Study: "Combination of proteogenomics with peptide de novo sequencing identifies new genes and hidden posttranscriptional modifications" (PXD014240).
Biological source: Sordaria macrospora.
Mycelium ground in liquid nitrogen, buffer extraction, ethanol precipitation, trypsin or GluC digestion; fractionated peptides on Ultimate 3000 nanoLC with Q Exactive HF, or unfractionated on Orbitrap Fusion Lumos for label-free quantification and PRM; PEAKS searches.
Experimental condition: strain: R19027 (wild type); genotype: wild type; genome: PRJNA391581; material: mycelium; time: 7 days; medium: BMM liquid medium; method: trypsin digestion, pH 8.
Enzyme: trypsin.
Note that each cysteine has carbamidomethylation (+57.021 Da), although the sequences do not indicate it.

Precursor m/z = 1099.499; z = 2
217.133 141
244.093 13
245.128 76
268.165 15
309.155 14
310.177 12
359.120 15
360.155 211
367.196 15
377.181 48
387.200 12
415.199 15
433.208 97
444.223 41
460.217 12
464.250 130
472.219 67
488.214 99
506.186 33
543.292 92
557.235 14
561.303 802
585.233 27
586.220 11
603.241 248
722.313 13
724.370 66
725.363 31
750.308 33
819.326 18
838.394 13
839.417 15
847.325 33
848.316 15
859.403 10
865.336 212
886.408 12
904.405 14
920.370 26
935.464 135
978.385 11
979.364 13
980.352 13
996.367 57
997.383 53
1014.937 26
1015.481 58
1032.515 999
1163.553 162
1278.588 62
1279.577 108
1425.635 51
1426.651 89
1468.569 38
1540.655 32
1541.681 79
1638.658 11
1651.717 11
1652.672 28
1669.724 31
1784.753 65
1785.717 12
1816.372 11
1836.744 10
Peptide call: GIPFDQDFDMPPNYPPGYK, probability 99%
Mods: none
Calculated monoisotopic mass: 2196.9826 Da
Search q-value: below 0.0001
Protein: Uncharacterized protein (SMACR_07760, A0A8S8ZPT6)
Residues: 449-467
Species: Sordaria macrospora
Peaks accounted for:
int(PF-CO)	217.133
int(DQ)	244.093
int(PF)	245.128
b3	268.165
int(PPN)	309.155
y2	310.177
int(DQD)	359.120
int(PFD)	360.155
y3	367.196
int(YPPG)	415.199
y4	464.250
int(PPNY)	472.219
int(PFDQ)	488.214
int(FDQD)	506.186
y5	561.303
int(PFDQD)	603.241
y6	724.370
int(PFDQDF)	750.308
y7	838.394
y8	935.464
y9-NH3	1015.481
y9	1032.515
y10	1163.553
y11	1278.588
y12	1425.635
y13	1540.655
y14-NH3	1651.717